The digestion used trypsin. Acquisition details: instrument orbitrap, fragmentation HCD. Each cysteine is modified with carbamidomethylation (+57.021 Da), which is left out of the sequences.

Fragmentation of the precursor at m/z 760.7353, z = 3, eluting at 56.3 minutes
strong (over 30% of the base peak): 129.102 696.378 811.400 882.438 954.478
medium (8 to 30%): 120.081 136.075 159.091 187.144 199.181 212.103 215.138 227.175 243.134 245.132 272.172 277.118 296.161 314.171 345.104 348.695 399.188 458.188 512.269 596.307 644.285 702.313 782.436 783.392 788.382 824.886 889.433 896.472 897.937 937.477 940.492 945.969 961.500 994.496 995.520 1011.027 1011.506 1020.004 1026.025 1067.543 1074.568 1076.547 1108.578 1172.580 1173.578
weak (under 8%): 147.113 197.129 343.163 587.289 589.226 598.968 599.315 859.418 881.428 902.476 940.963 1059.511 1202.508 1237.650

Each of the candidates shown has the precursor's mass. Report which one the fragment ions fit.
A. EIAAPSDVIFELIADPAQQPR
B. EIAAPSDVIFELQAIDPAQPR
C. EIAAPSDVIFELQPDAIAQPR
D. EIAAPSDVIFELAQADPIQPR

(A)
Matches (b and y ions) = 13 for A, 8 for B, 8 for C and 8 for D.

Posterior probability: 0.99
Peak labels: y2 at 272.172 | y5 at 599.315 | y6 at 696.378 | y6^2+ at 348.695 | y7 at 811.400 | y8 at 882.438 | y9 at 995.520 | y11 at 1237.650 | b2 at 243.134 | b3 at 314.171 | b8 at 783.392 | b9 at 896.472 | b11 at 1172.580 | y19-NH3^2+ at 1011.027 | b3-H2O at 296.161 | a2 at 215.138 | LI-CO internal at 199.181 | LI internal at 227.175 | FE internal at 277.118 | PSDV internal at 399.188 | PSDVI internal at 512.269 | Imm-F at 120.081 | b11 isotope at 1173.578